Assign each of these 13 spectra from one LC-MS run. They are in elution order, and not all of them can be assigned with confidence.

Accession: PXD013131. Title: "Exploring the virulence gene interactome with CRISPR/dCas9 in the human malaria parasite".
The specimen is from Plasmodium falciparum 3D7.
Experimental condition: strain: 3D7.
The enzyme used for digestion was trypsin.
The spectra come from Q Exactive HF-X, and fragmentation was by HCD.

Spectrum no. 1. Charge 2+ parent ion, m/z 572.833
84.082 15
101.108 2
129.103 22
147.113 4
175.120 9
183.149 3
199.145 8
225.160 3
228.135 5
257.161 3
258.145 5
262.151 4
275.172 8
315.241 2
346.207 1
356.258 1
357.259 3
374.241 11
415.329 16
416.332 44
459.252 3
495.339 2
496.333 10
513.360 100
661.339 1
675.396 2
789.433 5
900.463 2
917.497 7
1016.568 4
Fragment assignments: 147.113 -> y1 | 675.396 -> y5 | 789.433 -> y6 | 917.497 -> y7 | 459.252 -> y7²⁺ | 1016.568 -> y8 | 129.103 -> y1-H2O | 900.463 -> y7-NH3 | 101.108 -> a1 | 84.082 -> imm(K-NH3)
Best candidate: KVQNFPQRK
Probability: 0.80
Alternative assignments: KVQNFPRQK 0.10

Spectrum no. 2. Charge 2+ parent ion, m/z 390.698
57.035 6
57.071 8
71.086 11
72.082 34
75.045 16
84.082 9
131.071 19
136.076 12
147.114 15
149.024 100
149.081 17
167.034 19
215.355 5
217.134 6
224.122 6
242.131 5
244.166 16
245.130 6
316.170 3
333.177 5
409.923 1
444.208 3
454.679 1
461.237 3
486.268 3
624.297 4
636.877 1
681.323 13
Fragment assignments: 147.114 -> y1 | 333.177 -> y3 | 461.237 -> y4 | 624.297 -> y5 | 681.323 -> y6 | 444.208 -> y4-NH3 | 72.082 -> imm(V) | 84.082 -> imm(K-NH3) | 136.076 -> imm(Y)
Best candidate: VGYQADK
Probability: 0.99
PTMs: none
Theoretical neutral mass: 779.3814 Da
Backbone bonds with an ion: 5 of 6
Source protein: Elongation factor 1-alpha (PF3D7_1357000, Q8I0P6)

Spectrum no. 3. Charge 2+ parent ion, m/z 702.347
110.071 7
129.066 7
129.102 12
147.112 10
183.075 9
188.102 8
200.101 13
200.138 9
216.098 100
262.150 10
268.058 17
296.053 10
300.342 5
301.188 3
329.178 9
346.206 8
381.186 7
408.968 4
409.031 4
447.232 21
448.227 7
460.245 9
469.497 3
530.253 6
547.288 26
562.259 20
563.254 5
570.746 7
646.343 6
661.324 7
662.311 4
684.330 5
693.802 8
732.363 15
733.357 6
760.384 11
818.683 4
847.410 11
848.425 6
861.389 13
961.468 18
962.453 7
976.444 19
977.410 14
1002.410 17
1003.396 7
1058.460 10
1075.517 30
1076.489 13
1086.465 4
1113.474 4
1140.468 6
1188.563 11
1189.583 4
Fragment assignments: 147.112 -> y1 | 346.206 -> y3 | 460.245 -> y4 | 547.288 -> y5 | 646.343 -> y6 | 760.384 -> y7 | 847.410 -> y8 | 961.468 -> y9 | 1075.517 -> y10 | 216.098 -> b2 | 329.178 -> b3 | 1058.460 -> b10 | 129.102 -> y1-H2O | 530.253 -> y5-NH3 | 188.102 -> a2 | 301.188 -> a3 | 200.101 -> internal AQ
Best candidate: TNINNSNVSNAQK
Probability: 0.99
PTMs: none
Theoretical neutral mass: 1402.6801 Da
Backbone bonds with an ion: 10 of 12
Source protein: Uncharacterized protein (PF3D7_1115800, Q8IIK7)

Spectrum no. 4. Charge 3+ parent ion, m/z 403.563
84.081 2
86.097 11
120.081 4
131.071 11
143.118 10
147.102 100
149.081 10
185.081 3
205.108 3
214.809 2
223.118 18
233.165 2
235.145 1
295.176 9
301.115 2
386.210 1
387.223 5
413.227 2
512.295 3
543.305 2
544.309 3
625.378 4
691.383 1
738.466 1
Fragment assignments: 413.227 -> y3 | 512.295 -> y4 | 625.378 -> y5 | 738.466 -> y6 | 143.118 -> a2 | 86.097 -> imm(L/I)
Best candidate: GIGNEIIVHTR
Probability: 0.90
PTMs: none
Theoretical neutral mass: 1207.6673 Da
Backbone bonds with an ion: 4 of 10
Source protein: Rhoptry neck protein 5 (PF3D7_0817700, C0H4V4)

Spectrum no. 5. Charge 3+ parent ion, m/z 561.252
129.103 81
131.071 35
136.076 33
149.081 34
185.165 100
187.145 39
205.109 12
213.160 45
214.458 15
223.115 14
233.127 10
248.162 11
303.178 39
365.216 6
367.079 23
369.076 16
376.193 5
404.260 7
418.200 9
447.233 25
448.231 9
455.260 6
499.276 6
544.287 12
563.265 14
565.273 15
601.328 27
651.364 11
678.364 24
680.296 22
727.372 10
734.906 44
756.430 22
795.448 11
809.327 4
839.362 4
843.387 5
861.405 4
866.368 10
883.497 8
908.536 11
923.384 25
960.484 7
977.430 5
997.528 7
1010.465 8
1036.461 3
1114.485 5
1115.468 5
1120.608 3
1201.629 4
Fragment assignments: 303.178 -> y2 | 418.200 -> y3 | 565.273 -> y4 | 680.296 -> y5 | 809.327 -> y6 | 866.368 -> y7 | 923.384 -> y8 | 1036.461 -> y9
Best candidate: ATNGNTSLGGEDFDQR
Probability: 0.90
PTMs: none
Theoretical neutral mass: 1680.7340 Da
Backbone bonds with an ion: 8 of 15
Source protein: Heat shock protein 70 (PF3D7_1134000, Q8II24)

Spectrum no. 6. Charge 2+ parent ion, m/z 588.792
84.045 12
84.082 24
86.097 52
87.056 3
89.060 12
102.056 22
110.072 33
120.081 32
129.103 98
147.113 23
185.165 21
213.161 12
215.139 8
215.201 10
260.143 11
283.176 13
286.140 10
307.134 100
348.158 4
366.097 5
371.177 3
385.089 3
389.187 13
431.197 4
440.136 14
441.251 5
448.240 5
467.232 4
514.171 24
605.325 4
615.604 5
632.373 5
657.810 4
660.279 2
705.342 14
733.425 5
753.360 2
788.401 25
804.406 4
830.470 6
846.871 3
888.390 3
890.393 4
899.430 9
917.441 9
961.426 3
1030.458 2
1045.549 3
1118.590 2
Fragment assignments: 147.113 -> y1 | 441.251 -> y3 | 788.401 -> y6 | 917.441 -> y7 | 1045.549 -> y8 | 260.143 -> b2 | 389.187 -> b3 | 129.103 -> y1-H2O | 899.430 -> y7-H2O | 371.177 -> b3-H2O | 84.045 -> imm(E-H2O) | 84.082 -> imm(K-NH3) | 102.056 -> imm(E) | 120.081 -> imm(F)
Best candidate: MKEPSYFFK
Probability: 0.99
PTMs: none
Theoretical neutral mass: 1175.5685 Da
Backbone bonds with an ion: 5 of 8
Source protein: methionine--tRNA ligase (PF3D7_1034900, Q8IJ60)

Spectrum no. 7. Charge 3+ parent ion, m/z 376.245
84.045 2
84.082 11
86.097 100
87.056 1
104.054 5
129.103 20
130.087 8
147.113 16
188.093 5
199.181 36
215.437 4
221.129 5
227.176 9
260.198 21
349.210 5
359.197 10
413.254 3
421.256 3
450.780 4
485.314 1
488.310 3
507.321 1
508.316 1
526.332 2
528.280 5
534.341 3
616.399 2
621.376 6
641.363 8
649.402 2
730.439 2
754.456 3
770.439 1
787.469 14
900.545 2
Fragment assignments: 147.113 -> y1 | 260.198 -> y2 | 488.310 -> y4 | 616.399 -> y5 | 730.439 -> y6 | 787.469 -> y7 | 900.545 -> y8 | 450.780 -> y8²⁺ | 507.321 -> y9²⁺ | 227.176 -> b2 | 129.103 -> y1-H2O | 130.087 -> y1-NH3 | 770.439 -> y7-NH3 | 199.181 -> a2 | 413.254 -> internal IGNK | 84.082 -> imm(K-NH3) | 86.097 -> imm(L/I) | 87.056 -> imm(N)
Best candidate: ILIGNKIDLK
Probability: 0.99
PTMs: none
Theoretical neutral mass: 1125.7121 Da
Backbone bonds with an ion: 8 of 9
Source protein: Ras-related protein Rab-1B (PF3D7_0512600, A0A5K1K8H7)

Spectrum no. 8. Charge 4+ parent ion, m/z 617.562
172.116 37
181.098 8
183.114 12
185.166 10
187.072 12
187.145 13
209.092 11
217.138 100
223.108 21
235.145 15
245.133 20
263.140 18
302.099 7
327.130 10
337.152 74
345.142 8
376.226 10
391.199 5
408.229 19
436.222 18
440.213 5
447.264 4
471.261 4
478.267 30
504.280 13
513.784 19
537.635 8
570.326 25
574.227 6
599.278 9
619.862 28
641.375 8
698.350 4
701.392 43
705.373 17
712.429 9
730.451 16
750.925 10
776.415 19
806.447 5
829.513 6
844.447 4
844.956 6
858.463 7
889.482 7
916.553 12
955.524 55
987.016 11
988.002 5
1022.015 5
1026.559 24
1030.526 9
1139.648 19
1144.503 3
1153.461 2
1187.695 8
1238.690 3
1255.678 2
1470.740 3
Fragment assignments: 504.280 -> y4 | 730.451 -> y6 | 829.513 -> y7 | 916.553 -> y8 | 1187.695 -> y11 | 844.447 -> y15²⁺ | 987.016 -> y18²⁺ | 1030.526 -> y19²⁺ | 245.133 -> b2 | 712.429 -> y6-H2O | 1022.015 -> y19-NH3²⁺ | 217.138 -> a2 | 471.261 -> internal INKD | 844.956 -> y15²⁺ 13C
Best candidate: MIYSGNNSFEHGTISVIINKDK
Probability: 0.90
PTMs: none
Theoretical neutral mass: 2466.2213 Da
Backbone bonds with an ion: 9 of 21
Source protein: RNA-binding protein, putative (PF3D7_1110400, Q8IIQ7)

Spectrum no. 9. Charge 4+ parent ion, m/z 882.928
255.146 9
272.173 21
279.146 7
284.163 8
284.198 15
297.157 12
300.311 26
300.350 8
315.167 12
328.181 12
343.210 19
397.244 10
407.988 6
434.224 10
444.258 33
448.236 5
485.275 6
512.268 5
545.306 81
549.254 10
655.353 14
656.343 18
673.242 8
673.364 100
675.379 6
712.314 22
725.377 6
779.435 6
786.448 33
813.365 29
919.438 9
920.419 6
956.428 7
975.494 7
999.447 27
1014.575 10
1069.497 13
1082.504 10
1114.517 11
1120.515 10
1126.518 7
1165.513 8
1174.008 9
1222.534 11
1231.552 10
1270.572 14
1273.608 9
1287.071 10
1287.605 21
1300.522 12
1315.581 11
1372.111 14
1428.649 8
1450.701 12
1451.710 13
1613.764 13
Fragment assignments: 272.173 -> y2 | 343.210 -> y3 | 444.258 -> y4 | 545.306 -> y5 | 673.364 -> y6 | 786.448 -> y7 | 1014.575 -> y9 | 1450.701 -> y13 | 1613.764 -> y14 | 975.494 -> y17²⁺ | 1082.504 -> y28³⁺ | 284.198 -> b3 | 485.275 -> b5 | 1315.581 -> b23²⁺ | 1372.111 -> b24²⁺ | 1428.649 -> b25²⁺ | 255.146 -> y2-NH3 | 655.353 -> y6-H2O | 656.343 -> y6-NH3 | 328.181 -> y6-H2O²⁺ | 297.157 -> internal LNS-H2O | 315.167 -> internal LNS | 1451.710 -> y13 13C
Best candidate: AVLNSIQEEHDVEDAHKYYSADDLLQTTAPR
Probability: 0.90
PTMs: none
Theoretical neutral mass: 3527.6805 Da
Backbone bonds with an ion: 13 of 30
Source protein: At4g15545-like C-terminal domain-containing protein (PF3D7_0914400, Q8I308)

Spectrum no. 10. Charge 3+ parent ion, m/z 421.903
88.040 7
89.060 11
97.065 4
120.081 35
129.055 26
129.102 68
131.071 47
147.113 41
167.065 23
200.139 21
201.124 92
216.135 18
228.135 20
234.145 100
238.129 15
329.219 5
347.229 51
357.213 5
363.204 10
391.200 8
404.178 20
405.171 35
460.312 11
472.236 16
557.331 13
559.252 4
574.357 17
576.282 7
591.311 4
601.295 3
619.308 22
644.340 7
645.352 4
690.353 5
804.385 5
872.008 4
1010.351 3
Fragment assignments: 147.113 -> y1 | 234.145 -> y2 | 347.229 -> y3 | 460.312 -> y4 | 574.357 -> y5 | 357.213 -> b3 | 472.236 -> b4 | 619.308 -> b5 | 690.353 -> b6 | 804.385 -> b7 | 129.102 -> y1-H2O | 216.135 -> y2-H2O | 557.331 -> y5-NH3 | 601.295 -> b5-H2O | 88.040 -> a1 | 201.124 -> a2 | 329.219 -> a3 | 591.311 -> a5 | 200.139 -> internal NI-CO | 228.135 -> internal NI | 391.200 -> internal KDF | 120.081 -> imm(F)
Best candidate: DIKDFANIISK
Probability: 0.99
PTMs: none
Theoretical neutral mass: 1262.6871 Da
Backbone bonds with an ion: 8 of 10
Source protein: Glideosome-associated connector (PF3D7_1361800, A0A5K1K8J3)

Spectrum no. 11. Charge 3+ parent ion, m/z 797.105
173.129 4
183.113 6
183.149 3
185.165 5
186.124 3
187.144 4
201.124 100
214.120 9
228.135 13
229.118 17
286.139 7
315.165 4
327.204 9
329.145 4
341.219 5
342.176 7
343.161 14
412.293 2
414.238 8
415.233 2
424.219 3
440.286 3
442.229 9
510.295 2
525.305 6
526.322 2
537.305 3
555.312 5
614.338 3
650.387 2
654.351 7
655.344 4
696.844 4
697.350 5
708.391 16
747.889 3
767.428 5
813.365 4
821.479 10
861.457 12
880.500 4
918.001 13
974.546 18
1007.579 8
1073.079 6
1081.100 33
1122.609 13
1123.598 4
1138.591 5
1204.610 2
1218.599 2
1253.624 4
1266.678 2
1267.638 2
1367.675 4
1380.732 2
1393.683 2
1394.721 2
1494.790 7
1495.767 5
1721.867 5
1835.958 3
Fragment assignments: 525.305 -> y4 | 654.351 -> y5 | 767.428 -> y6 | 880.500 -> y7 | 1138.591 -> y9 | 1266.678 -> y10 | 1494.790 -> y12 | 747.889 -> y12²⁺ | 861.457 -> y14²⁺ | 918.001 -> y15²⁺ | 974.546 -> y16²⁺ | 1081.100 -> y19²⁺ | 229.118 -> b2 | 286.139 -> b3 | 343.161 -> b4 | 442.229 -> b5 | 555.312 -> b6 | 1123.598 -> b11 | 1380.732 -> b13 | 424.219 -> b5-H2O | 537.305 -> b6-H2O | 650.387 -> b7-H2O | 201.124 -> a2 | 315.165 -> a4 | 214.120 -> internal GGV | 327.204 -> internal IGGV | 341.219 -> internal ILN | 440.286 -> internal VILN
Best candidate: DIGGVILNINNKEELIESYKK
Probability: 0.99
PTMs: none
Theoretical neutral mass: 2388.2900 Da
Backbone bonds with an ion: 14 of 20
Source protein: Succinyl-CoA ligase, putative (PF3D7_1437700, Q8IL89)
Probable second peptide in the scan: INNMDSVLPTSLYK/2 at m/z 797.91, with 228.135 -> b2 | 342.176 -> b3 | 510.295 -> y4 | 708.391 -> y6 | 821.479 -> y7 | 1007.579 -> y9 | 1122.609 -> y10

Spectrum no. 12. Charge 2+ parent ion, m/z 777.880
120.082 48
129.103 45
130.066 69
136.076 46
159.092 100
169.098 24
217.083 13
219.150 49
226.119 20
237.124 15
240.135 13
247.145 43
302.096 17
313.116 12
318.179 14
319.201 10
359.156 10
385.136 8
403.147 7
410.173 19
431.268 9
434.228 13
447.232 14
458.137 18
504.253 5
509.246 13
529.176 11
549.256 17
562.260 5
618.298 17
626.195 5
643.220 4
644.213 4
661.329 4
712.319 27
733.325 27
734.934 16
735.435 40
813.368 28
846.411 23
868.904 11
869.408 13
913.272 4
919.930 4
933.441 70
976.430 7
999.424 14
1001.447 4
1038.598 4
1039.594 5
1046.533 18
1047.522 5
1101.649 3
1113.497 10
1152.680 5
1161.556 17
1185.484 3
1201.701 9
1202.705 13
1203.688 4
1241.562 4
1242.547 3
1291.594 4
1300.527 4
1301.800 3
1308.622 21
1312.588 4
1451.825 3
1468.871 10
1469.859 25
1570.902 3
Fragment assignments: 504.253 -> y5 | 618.298 -> y6 | 733.325 -> y7 | 846.411 -> y8 | 933.441 -> y9 | 1046.533 -> y10 | 1161.556 -> y11 | 1308.622 -> y12 | 247.145 -> b2 | 509.246 -> b4 | 1291.594 -> y12-NH3 | 219.150 -> a2 | 410.173 -> internal FFD | 120.082 -> imm(F)
Best candidate: VFFDISIDNSNAGR
Probability: 0.99
PTMs: none
Theoretical neutral mass: 1553.7474 Da
Backbone bonds with an ion: 8 of 13
Source protein: Peptidyl-prolyl cis-trans isomerase (PF3D7_0322000, Q76NN7)

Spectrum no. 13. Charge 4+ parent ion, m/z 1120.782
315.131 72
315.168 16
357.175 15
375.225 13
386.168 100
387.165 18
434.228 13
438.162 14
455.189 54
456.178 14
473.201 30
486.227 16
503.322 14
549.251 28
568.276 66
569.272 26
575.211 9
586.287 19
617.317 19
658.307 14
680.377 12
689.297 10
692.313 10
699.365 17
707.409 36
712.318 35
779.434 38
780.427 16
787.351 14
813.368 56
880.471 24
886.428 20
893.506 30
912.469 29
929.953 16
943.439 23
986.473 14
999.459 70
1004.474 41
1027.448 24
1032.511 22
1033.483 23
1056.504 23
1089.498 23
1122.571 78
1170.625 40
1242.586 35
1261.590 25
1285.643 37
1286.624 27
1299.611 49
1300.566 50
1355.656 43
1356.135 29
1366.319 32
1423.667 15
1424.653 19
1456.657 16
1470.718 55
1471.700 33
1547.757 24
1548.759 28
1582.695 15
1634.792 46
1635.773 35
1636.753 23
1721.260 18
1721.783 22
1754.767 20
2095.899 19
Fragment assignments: 375.225 -> y3 | 503.322 -> y4 | 707.409 -> y6 | 893.506 -> y8 | 1170.625 -> y10 | 1285.643 -> y11 | 1547.757 -> y13 | 1634.792 -> y14 | 886.428 -> y15²⁺ | 929.953 -> y16²⁺ | 315.131 -> b3 | 386.168 -> b4 | 473.201 -> b5 | 586.287 -> b6 | 699.365 -> b7 | 912.469 -> b9 | 1355.656 -> b13 | 1470.718 -> b14 | 1056.504 -> b19²⁺ | 1423.667 -> b25²⁺ | 455.189 -> b5-H2O | 456.178 -> b5-NH3 | 568.276 -> b6-H2O | 315.168 -> internal KGE | 1548.759 -> y13 13C
Best candidate: (+42.01)-ASNASLLNVKGEEDYHNLNSFFESHSYVDNYSVGFKDIK
Probability: 0.99
PTMs: acetylation on the N-terminus
Theoretical neutral mass: 4479.0931 Da
Backbone bonds with an ion: 19 of 38
Source protein: Elongation factor 1-beta (PF3D7_0913200, Q8I320)